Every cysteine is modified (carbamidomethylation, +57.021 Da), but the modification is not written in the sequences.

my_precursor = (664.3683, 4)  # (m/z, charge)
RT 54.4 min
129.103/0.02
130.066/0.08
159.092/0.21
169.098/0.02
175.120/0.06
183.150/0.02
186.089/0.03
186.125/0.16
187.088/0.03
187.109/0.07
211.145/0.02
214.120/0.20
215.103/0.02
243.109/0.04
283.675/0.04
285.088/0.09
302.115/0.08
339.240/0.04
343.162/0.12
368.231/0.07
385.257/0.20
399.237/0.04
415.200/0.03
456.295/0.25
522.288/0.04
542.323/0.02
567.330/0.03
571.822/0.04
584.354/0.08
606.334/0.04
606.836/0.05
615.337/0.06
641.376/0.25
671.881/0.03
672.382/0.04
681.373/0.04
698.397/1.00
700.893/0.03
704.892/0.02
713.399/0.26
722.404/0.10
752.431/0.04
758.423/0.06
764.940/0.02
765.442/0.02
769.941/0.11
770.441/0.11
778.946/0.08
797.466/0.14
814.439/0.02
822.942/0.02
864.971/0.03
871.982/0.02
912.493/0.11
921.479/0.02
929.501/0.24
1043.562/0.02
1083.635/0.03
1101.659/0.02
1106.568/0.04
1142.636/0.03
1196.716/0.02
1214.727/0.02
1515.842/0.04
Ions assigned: 159.092 [immonium W], 169.098 [internal AP], 175.120 [y1], 183.150 [internal PL-CO], 186.089 [internal GQ], 186.125 [a2], 187.109 [internal VS], 211.145 [internal PL], 214.120 [b2], 215.103 [internal DV], 243.109 [internal GGQ], 302.115 [internal WD], 339.240 [internal PLK], 343.162 [b3], 368.231 [y3-NH3], 385.257 [y3], 399.237 [y8^2], 415.200 [internal LWD], 456.295 [y4], 522.288 [b10^2], 567.330 [y5-NH3], 571.822 [b11^2], 584.354 [y5], 606.334 [y11^2], 606.836 [y11^2+i], 615.337 [b12^2], 641.376 [y6], 671.881 [b13^2], 672.382 [b13^2+i], 681.373 [y7-NH3], 698.397 [y7], 704.892 [y13-NH3^2], 713.399 [y13^2], 722.404 [b14^2], 752.431 [b7], 769.941 [b15-H2O^2], 770.441 [b15-H2O^2+i], 778.946 [b15^2], 797.466 [y8], 871.982 [b16^2], 912.493 [y9], 929.501 [b17^2], 1043.562 [b10], 1142.636 [b11]
Peptide: NVEPLKAPGHVSLTLWDVGGQAPLR
Reliability: 0.99
PTMs: none
Chemical formula: C120H192N34O34
Theoretical neutral mass: 2653.4340 Da
Protein: ADP-ribosylation factor-like protein 11 (ARL11, Q969Q4)
Residues: 47-71
Species: Homo sapiens
Residues whose order the peaks leave open: N1-V2, P4-A7, P8-H10, P23-L24

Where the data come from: Organism(s): Homo sapiens. The method of fragmentation was HCD.